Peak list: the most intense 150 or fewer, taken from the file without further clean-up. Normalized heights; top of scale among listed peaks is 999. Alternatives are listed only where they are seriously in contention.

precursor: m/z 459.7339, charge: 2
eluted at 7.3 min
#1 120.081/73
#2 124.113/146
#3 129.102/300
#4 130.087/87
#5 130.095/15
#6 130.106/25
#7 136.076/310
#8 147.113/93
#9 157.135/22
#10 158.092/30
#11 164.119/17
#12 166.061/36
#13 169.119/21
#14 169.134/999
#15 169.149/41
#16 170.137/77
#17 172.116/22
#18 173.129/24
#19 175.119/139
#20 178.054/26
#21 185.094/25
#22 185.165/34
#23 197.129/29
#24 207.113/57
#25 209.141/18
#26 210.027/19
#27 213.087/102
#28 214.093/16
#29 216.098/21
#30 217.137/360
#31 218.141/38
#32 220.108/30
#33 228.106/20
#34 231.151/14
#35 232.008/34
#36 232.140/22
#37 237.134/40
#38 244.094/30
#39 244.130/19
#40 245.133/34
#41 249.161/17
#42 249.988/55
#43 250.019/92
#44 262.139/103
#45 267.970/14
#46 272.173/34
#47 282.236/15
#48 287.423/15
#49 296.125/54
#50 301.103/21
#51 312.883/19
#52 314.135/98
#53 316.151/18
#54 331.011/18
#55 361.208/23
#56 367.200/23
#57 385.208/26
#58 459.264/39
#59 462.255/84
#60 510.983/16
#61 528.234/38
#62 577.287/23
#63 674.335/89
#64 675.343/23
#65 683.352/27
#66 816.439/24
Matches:
- IMPDTVDK, 99%
PTMs: none; Formula: C39H67N9O14S; Monoisotopic mass: 917.4528 Da; Precursor mass error: +0.5 ppm; Matched intensity: 34%; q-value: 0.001
Fragment matches:
m/z 217.14: a2
m/z 129.10: y1-H2O
m/z 262.14: y2
m/z 314.14: int. PDT
m/z 147.11: y1
m/z 674.34: y6
m/z 130.09: y1-NH3
m/z 462.26: y4
m/z 296.13: int. PDT-H2O
m/z 218.14: a2 M+1
m/z 528.23: int. PDTVD
m/z 245.13: b2
m/z 130.11: y1-H2O M+1
m/z 361.21: y3
m/z 577.29: y5
m/z 675.34: y6 M+1
m/z 244.13: y2-H2O
m/z 316.15: int. DTV

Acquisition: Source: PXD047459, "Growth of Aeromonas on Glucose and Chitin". Species listed for the study: Aeromonas bestiarum and Aeromonas rivuli. Digestion enzyme: trypsin. Instrument used: Q Exactive HF. Fragmentation used: HCD.